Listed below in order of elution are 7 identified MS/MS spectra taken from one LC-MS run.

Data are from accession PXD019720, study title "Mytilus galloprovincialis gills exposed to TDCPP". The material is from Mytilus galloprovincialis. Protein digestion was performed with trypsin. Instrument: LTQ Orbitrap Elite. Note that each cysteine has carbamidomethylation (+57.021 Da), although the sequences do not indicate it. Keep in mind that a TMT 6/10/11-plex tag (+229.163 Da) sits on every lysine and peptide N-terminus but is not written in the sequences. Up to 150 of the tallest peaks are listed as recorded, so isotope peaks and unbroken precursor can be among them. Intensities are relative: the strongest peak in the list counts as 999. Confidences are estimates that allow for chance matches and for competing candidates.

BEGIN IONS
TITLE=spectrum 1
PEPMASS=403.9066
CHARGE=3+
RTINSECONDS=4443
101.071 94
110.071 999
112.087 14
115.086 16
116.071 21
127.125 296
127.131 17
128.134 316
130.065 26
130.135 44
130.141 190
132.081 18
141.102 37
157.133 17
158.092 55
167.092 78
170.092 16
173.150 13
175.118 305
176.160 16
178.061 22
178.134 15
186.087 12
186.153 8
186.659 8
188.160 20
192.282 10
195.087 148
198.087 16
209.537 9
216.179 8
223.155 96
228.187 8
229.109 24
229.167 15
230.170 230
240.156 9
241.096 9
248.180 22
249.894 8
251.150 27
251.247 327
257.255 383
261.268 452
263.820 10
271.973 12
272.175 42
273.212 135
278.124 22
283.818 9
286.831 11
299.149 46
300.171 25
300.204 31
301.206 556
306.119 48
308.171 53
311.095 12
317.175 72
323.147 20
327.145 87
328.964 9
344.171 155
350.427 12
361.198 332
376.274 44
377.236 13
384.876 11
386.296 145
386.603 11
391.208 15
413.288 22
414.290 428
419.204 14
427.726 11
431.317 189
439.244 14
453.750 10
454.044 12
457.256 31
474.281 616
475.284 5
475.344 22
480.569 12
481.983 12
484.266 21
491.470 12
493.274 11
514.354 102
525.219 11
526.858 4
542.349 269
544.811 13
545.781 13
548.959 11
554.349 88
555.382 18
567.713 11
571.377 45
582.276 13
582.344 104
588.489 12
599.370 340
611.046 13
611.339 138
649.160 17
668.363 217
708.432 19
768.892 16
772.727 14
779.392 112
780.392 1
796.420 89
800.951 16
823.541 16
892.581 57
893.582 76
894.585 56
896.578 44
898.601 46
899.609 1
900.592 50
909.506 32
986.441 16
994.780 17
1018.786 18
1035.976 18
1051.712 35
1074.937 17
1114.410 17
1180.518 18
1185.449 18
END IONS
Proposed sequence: ALQGHIWR
Certainty: very high
Explained peaks:
- 175.118: y1
- 361.198: y2
- 474.281: y3
- 611.339: y4
- 668.363: y5
- 796.420: y6
- 909.506: y7
- 301.206: b1
- 414.290: b2
- 542.349: b3
- 599.370: b4
- 158.092: y1-NH3
- 344.171: y2-NH3
- 457.256: y3-NH3
- 779.392: y6-NH3
- 582.344: b4-NH3
- 273.212: a1
- 386.296: a2
- 514.354: a3
- 571.377: a4
- 167.092: internal GH-CO
- 186.087: internal QG
- 195.087: internal GH
- 223.155: internal HI-CO
- 251.150: internal HI
- 272.175: internal IW-CO
- 300.171: internal IW
- 308.171: internal GHI
- 323.147: internal QGH
- 101.071: imm. Q
- 110.071: imm. H
- 112.087: imm. R-NH3
- 230.170: intact tag
- 127.125: reporter ion
- 127.131: reporter ion
- 128.134: reporter ion
- 130.135: reporter ion
- 130.141: reporter ion
- 475.284: y3 M+1
- 780.392: y6-NH3 M+1

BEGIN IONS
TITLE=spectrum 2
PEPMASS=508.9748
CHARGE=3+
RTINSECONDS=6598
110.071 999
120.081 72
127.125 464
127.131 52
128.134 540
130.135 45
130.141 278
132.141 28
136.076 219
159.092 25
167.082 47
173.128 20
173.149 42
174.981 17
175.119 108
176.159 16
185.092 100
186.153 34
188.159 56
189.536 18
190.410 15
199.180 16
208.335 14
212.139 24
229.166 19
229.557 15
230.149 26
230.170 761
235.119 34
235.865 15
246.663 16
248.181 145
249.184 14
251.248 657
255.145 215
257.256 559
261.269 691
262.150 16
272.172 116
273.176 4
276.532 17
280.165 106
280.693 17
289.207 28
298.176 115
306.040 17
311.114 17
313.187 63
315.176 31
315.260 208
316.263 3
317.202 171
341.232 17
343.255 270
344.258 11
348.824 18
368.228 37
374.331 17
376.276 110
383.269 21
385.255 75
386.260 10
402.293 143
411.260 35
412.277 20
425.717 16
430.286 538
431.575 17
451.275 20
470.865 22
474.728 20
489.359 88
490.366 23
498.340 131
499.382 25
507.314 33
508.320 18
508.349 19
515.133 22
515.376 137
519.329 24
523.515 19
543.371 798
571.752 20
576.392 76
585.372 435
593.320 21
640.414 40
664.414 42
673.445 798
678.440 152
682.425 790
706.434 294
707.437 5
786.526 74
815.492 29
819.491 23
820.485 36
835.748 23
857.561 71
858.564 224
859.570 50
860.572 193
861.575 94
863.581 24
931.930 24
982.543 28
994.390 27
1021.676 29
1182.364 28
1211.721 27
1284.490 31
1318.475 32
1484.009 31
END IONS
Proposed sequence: SIIYHPSILPR
Certainty: very high
Explained peaks:
- 175.119: y1
- 272.172: y2
- 385.255: y3
- 498.340: y4
- 585.372: y5
- 682.425: y6
- 819.491: y7
- 982.543: y8
- 317.202: b1
- 430.286: b2
- 543.371: b3
- 706.434: b4
- 255.145: y2-NH3
- 368.228: y3-NH3
- 664.414: y6-H2O
- 412.277: b2-H2O
- 289.207: a1
- 402.293: a2
- 515.376: a3
- 678.440: a4
- 167.082: internal PS-H2O
- 185.092: internal PS
- 235.119: internal HP
- 280.165: internal PSI-H2O
- 298.176: internal PSI
- 411.260: internal PSIL
- 110.071: imm. H
- 136.076: imm. Y
- 230.170: intact tag
- 127.125: reporter ion
- 127.131: reporter ion
- 128.134: reporter ion
- 130.135: reporter ion
- 130.141: reporter ion
- 273.176: y2 M+1
- 386.260: y3 M+1
- 707.437: b4 M+1

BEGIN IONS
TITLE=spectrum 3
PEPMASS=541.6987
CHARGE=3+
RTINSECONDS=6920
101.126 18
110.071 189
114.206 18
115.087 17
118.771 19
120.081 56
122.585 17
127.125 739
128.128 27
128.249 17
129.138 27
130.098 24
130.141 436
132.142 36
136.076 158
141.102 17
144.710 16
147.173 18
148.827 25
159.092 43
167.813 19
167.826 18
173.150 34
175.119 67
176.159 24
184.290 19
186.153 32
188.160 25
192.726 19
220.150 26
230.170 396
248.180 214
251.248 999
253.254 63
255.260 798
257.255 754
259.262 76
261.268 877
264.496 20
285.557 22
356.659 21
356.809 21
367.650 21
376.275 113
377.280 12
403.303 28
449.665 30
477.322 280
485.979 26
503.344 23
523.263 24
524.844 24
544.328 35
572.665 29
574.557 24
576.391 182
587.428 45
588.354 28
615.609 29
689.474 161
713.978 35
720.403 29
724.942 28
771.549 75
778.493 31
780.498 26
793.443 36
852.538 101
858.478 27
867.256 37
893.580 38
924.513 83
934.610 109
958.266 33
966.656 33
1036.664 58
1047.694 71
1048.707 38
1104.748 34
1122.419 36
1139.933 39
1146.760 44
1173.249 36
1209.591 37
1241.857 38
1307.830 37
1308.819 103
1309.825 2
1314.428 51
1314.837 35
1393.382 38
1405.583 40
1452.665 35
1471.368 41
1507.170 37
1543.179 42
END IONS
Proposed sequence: KLAYLVTK
Certainty: very high
Explained peaks:
- 376.275: y1
- 477.322: y2
- 576.391: y3
- 689.474: y4
- 852.538: y5
- 1036.664: y7
- 587.428: b1
- 771.549: b3
- 934.610: b4
- 1047.694: b5
- 1146.760: b6
- 136.076: imm. Y
- 230.170: intact tag
- 127.125: reporter ion
- 128.128: reporter ion
- 129.138: reporter ion
- 130.141: reporter ion
- 377.280: y1 M+1

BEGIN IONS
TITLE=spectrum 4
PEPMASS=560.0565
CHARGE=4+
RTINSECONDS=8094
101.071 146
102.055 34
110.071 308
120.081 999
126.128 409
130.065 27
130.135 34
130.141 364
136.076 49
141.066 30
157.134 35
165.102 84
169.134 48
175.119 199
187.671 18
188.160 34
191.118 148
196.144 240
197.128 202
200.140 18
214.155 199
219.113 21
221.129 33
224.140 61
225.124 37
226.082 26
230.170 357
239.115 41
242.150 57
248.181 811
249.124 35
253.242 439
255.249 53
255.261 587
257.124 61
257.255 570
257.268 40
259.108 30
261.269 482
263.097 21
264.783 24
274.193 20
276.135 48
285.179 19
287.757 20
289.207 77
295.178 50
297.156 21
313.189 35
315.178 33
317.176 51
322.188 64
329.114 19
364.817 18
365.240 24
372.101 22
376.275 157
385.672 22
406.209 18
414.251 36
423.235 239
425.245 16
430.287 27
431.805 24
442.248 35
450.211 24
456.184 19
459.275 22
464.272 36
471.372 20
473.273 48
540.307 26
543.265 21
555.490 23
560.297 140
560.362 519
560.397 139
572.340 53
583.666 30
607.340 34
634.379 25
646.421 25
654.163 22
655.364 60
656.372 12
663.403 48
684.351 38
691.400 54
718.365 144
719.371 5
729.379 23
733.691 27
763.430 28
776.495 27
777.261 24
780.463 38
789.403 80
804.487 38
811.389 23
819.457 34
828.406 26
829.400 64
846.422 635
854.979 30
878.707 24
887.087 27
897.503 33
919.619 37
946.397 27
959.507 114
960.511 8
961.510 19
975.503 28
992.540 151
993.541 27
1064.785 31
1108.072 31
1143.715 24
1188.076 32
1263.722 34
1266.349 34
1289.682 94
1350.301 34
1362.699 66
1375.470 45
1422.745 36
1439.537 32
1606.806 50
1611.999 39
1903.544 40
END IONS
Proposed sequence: QLAFQNLSFLGAGTHTFR
Certainty: high
Explained peaks:
- 175.119: y1
- 322.188: y2
- 423.235: y3
- 718.365: y6
- 789.403: y7
- 846.422: y8
- 959.507: y9
- 406.209: y3-NH3
- 543.265: y4-NH3
- 828.406: y8-H2O
- 829.400: y8-NH3
- 242.150: internal LGA
- 101.071: imm. Q
- 110.071: imm. H
- 120.081: imm. F
- 230.170: intact tag
- 126.128: reporter ion
- 130.135: reporter ion
- 130.141: reporter ion
- 719.371: y6 M+1
- 960.511: y9 M+1

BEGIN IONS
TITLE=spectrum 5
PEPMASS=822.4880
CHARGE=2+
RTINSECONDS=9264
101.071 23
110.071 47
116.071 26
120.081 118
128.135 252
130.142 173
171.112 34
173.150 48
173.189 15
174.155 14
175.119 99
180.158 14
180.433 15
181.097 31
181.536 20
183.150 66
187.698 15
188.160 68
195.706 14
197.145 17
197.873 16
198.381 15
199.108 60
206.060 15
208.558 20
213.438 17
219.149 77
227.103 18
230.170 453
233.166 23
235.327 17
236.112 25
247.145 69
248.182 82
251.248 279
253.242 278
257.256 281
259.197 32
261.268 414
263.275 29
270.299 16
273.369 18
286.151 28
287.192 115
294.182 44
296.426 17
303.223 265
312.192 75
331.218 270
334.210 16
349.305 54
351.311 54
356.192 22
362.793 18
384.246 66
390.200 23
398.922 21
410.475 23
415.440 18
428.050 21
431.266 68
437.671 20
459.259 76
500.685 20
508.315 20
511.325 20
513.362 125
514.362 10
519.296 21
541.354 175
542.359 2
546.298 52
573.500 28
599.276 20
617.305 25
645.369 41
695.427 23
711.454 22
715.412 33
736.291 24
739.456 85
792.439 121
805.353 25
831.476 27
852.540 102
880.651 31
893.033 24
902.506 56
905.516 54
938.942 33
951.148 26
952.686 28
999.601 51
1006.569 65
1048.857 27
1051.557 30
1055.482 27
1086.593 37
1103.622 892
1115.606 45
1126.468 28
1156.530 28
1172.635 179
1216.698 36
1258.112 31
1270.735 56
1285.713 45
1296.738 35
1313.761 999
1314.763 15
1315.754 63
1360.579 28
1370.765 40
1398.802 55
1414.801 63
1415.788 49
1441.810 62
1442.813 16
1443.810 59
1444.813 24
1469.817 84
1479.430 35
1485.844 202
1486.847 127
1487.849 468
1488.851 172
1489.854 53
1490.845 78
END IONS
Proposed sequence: TPIPTIFVGSVQR
Certainty: very high
Explained peaks:
- 175.119: y1
- 546.298: y5
- 645.369: y6
- 792.439: y7
- 905.516: y8
- 1006.569: y9
- 1103.622: y10
- 1216.698: y11
- 1313.761: y12
- 331.218: b1
- 541.354: b3
- 739.456: b5
- 852.540: b6
- 999.601: b7
- 286.151: y2-NH3
- 1086.593: y10-NH3
- 1296.738: y12-NH3
- 303.223: a1
- 513.362: a3
- 171.112: internal PT-CO
- 181.097: internal PT-H2O
- 199.108: internal PT
- 219.149: internal FV-CO
- 247.145: internal FV
- 294.182: internal IPT-H2O
- 312.192: internal IPT
- 459.259: internal PTIF
- 101.071: imm. Q
- 120.081: imm. F
- 230.170: intact tag
- 128.135: reporter ion
- 130.142: reporter ion
- 514.362: a3 M+1
- 542.359: b3 M+1
- 1314.763: y12 M+1

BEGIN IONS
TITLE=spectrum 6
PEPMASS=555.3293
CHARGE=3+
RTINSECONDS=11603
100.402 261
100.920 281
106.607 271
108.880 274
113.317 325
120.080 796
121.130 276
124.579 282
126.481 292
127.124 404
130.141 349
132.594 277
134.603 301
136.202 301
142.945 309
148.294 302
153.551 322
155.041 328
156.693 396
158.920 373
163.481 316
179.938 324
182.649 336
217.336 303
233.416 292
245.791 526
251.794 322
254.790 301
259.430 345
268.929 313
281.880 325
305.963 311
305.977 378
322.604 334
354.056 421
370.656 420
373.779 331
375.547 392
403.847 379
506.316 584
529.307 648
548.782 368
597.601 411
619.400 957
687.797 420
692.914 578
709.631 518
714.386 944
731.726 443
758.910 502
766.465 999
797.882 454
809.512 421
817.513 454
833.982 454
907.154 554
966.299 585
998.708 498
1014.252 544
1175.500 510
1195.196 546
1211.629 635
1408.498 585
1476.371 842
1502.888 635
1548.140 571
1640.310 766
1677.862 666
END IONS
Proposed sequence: LYIFALNAPLSGR
Certainty: high
Explained peaks:
- 529.307: y5
- 714.386: y7
- 506.316: b2
- 619.400: b3
- 766.465: b4
- 120.080: imm. F
- 127.124: reporter ion
- 130.141: reporter ion

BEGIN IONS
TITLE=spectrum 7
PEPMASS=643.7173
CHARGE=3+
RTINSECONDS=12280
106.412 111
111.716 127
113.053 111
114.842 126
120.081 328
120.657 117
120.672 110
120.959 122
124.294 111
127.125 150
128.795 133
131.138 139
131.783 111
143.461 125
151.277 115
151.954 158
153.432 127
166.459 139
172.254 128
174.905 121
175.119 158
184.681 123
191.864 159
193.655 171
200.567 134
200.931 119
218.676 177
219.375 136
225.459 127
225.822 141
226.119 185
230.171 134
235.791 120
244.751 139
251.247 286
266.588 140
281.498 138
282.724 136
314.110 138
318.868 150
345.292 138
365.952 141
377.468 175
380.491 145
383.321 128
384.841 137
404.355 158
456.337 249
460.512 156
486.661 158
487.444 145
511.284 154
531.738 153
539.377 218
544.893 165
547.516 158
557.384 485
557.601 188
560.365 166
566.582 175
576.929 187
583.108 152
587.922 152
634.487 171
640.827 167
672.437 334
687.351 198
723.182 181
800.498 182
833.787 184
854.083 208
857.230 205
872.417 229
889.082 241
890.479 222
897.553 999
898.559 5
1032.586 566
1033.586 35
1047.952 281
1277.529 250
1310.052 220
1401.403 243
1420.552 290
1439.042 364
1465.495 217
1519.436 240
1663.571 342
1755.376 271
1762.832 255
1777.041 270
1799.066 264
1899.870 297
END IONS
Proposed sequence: LITVNFDPQLTAVLR
Certainty: high
Explained peaks:
- 175.119: y1
- 672.437: y6
- 800.498: y7
- 897.553: y8
- 456.337: b2
- 557.384: b3
- 1032.586: b7
- 539.377: b3-H2O
- 511.284: internal PQLTA
- 120.081: imm. F
- 230.171: intact tag
- 127.125: reporter ion
- 131.138: reporter ion
- 898.559: y8 M+1
- 1033.586: b7 M+1